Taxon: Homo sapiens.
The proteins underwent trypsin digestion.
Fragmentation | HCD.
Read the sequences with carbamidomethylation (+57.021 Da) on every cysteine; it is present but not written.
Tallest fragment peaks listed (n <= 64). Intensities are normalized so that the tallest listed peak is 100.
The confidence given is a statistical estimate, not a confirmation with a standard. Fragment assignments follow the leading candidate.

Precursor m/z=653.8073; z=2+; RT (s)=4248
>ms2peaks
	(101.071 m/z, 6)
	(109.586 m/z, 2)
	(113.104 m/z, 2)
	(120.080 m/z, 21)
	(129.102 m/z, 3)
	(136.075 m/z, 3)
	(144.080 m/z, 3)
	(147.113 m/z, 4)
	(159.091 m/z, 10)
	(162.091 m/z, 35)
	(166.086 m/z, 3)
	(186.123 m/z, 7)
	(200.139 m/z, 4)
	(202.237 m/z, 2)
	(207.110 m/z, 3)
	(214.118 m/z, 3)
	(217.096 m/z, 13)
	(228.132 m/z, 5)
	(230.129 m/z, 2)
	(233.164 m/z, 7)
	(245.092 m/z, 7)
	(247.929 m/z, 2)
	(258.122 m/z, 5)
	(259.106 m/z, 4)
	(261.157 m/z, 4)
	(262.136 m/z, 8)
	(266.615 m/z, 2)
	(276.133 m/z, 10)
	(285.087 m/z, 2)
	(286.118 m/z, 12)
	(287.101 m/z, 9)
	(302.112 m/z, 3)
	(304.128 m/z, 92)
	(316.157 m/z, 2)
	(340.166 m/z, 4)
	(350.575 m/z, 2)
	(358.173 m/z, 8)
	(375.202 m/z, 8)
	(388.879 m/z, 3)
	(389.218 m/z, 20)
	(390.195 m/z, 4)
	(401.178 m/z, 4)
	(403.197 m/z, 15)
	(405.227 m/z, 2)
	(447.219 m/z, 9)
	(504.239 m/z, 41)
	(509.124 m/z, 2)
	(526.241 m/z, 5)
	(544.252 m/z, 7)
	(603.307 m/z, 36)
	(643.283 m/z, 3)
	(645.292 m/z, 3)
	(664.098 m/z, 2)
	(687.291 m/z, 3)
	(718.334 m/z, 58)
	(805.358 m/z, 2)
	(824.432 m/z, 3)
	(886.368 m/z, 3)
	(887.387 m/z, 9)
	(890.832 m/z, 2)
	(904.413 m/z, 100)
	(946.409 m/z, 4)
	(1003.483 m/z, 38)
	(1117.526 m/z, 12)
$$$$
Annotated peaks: y1 +K (147.113), y2 +D (262.136), y3 +Q (390.195), y4 +G (447.219), y5 +G (504.239), y6 +V (603.307), y7 +D (718.334), y8 +W (904.413), y9 +V (1003.483), y10 +N (1117.526), b2 +[+42.0106]-FN (304.128), b3 +V (403.197), y1-H2O (129.102), y8-NH3 (887.387), b2-H2O (286.118), b2-NH3 (287.101), a1 (162.091), a2 (276.133), a3 (375.202), parent-NH3++ (645.292), int(NV-CO) (186.123), int(NV) (214.118), int(WD) (302.112), int(VWD) (401.178), immonium Q (101.071), immonium F (120.080), immonium W (159.091)
Suggested sequence: [+42.0106]-FNVWDVGGQDK [99%]
Modifications: acetylation on the N-terminus | Formula: C59H83N15O19 | Monoisotopic mass: 1305.5990 Da | Precursor error: +0.8 ppm | Share of listed intensity explained: 79% | Bond coverage: 10 of 10 | Protein: ADP-ribosylation factor 6 (ARF6, P62330) | Residues: 59-69 | Protein's organism: Homo sapiens | Observed mass: 1305.600 Da